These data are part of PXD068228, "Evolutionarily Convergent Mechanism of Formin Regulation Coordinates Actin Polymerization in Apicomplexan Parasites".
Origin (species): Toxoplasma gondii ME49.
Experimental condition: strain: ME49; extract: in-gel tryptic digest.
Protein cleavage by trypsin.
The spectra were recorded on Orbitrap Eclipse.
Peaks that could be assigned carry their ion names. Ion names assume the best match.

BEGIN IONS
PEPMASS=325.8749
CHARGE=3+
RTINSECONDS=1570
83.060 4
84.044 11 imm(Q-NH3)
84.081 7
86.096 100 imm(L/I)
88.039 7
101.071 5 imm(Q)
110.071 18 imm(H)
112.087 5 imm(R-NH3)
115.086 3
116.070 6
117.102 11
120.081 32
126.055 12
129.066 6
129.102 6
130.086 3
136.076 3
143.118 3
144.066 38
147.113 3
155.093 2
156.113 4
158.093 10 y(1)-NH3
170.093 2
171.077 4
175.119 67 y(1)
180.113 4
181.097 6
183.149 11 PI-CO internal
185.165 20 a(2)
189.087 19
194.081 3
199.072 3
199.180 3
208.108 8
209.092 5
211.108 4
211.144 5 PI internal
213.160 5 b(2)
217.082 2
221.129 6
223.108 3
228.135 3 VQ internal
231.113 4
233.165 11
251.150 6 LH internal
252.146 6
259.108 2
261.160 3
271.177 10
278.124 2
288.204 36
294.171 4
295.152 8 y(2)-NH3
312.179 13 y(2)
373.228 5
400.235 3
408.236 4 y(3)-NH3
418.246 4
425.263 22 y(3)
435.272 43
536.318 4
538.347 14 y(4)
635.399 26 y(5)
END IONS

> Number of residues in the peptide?
A total of 8 residues.

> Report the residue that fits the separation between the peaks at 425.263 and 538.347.
The residue mass of leucine or isoleucine (L/I) is 113.084, which matches the gap of 113.084.

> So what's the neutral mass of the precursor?
The calculation (m/z − 1.00728) × 3 returns 974.603 Da.

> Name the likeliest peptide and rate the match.
1. IVQPILHR (high, 99%)

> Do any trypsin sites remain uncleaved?
None were missed.